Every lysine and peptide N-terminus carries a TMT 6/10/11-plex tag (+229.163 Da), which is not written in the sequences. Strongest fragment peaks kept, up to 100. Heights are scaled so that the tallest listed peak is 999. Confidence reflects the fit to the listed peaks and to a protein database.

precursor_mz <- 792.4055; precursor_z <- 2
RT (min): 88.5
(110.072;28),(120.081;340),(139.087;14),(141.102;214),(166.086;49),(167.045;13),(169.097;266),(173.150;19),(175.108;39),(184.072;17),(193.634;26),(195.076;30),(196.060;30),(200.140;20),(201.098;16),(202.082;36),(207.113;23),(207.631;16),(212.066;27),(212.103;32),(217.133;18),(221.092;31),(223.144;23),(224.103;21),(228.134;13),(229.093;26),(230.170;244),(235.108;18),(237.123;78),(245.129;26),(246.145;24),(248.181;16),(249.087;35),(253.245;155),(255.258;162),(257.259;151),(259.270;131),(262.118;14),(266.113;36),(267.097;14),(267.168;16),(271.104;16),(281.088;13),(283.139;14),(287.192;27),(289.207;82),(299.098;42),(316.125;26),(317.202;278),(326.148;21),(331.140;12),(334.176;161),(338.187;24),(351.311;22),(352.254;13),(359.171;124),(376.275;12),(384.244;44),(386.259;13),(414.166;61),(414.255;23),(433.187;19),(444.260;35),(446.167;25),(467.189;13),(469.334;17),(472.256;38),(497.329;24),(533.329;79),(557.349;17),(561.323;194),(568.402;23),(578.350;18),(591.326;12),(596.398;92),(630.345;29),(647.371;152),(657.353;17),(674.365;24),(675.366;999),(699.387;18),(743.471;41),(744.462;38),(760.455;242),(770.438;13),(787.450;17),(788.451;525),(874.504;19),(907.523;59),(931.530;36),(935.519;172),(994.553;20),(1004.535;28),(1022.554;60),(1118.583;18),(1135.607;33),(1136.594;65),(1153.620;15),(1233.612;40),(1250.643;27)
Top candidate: SPFNIFSNNPAF
Probability correct: 0.99
Modifications: only the fixed ones
Molecular formula: C72[13C]4H107N16[15N]O20
Theoretical neutral mass: 1582.7983 Da
Error: -1.2 ppm
Intensity explained: 72%
Protein match: p54 protein (p54, O49927)
Position in protein: 289-300
Taxon: Pisum sativum
Measured neutral mass: 1582.796 Da
Specificity: one end was not made by the enzyme
Order not shown by the fragments: none
What each peak is: {"675.37": "b4", "788.45": "b5", "120.08": "imm. F", "317.20": "b1", "169.10": "internal-PA", "230.17": "tag ion", "760.46": "a5", "141.10": "internal-PA-28", "561.32": "b3", "935.52": "b6", "334.18": "y3", "647.37": "a4", "359.17": "internal-PFN", "289.21": "a1", "533.33": "a3", "237.12": "y2", "1136.59": "b8", "1022.55": "b7", "907.52": "a6", "166.09": "y1", "1233.61": "b9-17", "472.26": "internal-PFNI", "202.08": "internal-SN", "212.10": "internal-NP", "1004.54": "b7-18", "1250.64": "b9", "316.13": "internal-SNN", "229.09": "internal-NN", "245.13": "internal-PF", "414.26": "b2", "207.11": "internal-FS-28", "326.15": "internal-NNP", "200.14": "internal-NI-28", "994.55": "a7", "217.13": "internal-PF-28", "1118.58": "b8-18", "235.11": "internal-FS", "184.07": "internal-SN-18", "657.35": "b4-18", "201.10": "internal-NN-28", "262.12": "internal-FN", "283.14": "internal-NPA", "228.13": "internal-NI", "386.26": "a2", "770.44": "b5-18"}

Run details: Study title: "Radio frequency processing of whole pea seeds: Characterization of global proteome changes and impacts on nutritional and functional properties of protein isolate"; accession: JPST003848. Sample: Lathyrus oleraceus subsp. oleraceus. Conditions of this sample: material: seed protein isolate. The digest was prepared with trypsin. Mass spectrometer used: Q Exactive.